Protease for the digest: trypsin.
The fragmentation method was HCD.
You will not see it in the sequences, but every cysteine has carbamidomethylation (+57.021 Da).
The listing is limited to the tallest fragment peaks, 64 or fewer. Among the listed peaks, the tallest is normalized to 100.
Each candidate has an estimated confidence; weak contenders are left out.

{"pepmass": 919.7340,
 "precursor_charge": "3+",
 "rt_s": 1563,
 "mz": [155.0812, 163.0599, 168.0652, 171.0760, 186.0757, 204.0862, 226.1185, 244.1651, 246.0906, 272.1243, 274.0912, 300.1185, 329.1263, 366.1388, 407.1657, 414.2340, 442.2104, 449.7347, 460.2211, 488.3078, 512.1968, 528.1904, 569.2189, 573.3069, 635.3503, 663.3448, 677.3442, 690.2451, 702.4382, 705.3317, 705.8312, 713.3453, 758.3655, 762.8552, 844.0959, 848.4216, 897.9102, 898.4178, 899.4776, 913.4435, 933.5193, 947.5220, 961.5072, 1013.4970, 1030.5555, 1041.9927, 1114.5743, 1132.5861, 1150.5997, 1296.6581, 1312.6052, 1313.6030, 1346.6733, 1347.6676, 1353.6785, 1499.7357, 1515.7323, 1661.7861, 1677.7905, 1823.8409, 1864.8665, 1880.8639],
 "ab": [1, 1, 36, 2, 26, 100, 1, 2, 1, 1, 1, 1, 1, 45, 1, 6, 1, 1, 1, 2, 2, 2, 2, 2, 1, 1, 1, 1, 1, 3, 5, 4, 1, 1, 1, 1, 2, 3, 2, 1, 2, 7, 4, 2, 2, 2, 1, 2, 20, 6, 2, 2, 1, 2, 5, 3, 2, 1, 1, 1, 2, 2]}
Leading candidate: N[Glycan:HexNAc5Hex4Fuc1]MTLLVEK (90%)
Mods: an N-glycan of composition HexNAc5Hex4Fuc1 on N1
Elemental formula: C111H189N15O62S
Mass error: -0.6 ppm
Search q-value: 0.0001
Measured neutral mass: 2756.180 Da
Residues the ladder does not order: N1-M2, T3-L4, V6-K8
Interpreted peaks:
- y4, 488.3078
- y6, 702.4382
- b2, 246.0906
- b4, 460.2211
- b5, 573.3069
- b3-H2O, 329.1263
- b4-H2O, 442.2104
- HexNAc-2H2O oxonium, 168.0652
- HexNAc-H2O oxonium, 186.0757
- HexNAc oxonium, 204.0862
- HexHexNAc oxonium, 366.1388
- HexHexNAcFuc oxonium, 512.1968
- Hex2HexNAc oxonium, 528.1904
- Y2^2+, 677.3442
- Y3^2+, 758.3655
- Y0, 947.5220
- Y1, 1150.5997
- Y1+Fuc, 1296.6581
- Y2, 1353.6785
- Y2+Fuc, 1499.7357
- Y3, 1515.7323
- Y4, 1677.7905